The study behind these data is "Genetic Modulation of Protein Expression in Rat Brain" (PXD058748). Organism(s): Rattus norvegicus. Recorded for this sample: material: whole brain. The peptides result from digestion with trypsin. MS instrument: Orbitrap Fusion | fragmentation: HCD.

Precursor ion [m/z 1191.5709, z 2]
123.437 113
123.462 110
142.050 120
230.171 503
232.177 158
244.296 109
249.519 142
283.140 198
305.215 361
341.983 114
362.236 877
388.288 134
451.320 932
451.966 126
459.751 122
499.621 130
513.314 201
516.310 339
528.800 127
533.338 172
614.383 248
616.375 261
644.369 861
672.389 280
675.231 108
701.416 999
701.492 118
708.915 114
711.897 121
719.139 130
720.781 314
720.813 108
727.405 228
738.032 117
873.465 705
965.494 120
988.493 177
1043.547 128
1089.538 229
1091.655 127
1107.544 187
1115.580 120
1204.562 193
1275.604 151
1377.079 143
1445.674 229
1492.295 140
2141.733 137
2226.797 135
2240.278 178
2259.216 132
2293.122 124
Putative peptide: (tmtpro)-GPGQM(ox)TTNADTDGDSYK(tmtpro) [0.99]
Elemental formula: C86[13C]14H158N22[15N]4O38S; Theoretical neutral mass: 2381.1302 Da; Cleavages seen: 11 of 16; Protein match: Beta-adducin (Add2, Q05764); Position in protein: 664-680; Observed mass: 2381.127 Da
Assignments: {"283.14": "internal PGQ", "305.22": "intact tag", "362.24": "b1", "451.32": "y1", "516.31": "b3", "614.38": "y2", "616.38": "a4", "644.37": "b4", "701.42": "y3", "727.41": "b5-CH4SO", "873.47": "y5", "988.49": "y6", "1043.55": "b8-CH4SO", "1089.54": "y7", "1107.54": "b8", "1204.56": "y8", "1275.60": "y9", "1445.67": "b12-CH4SO"}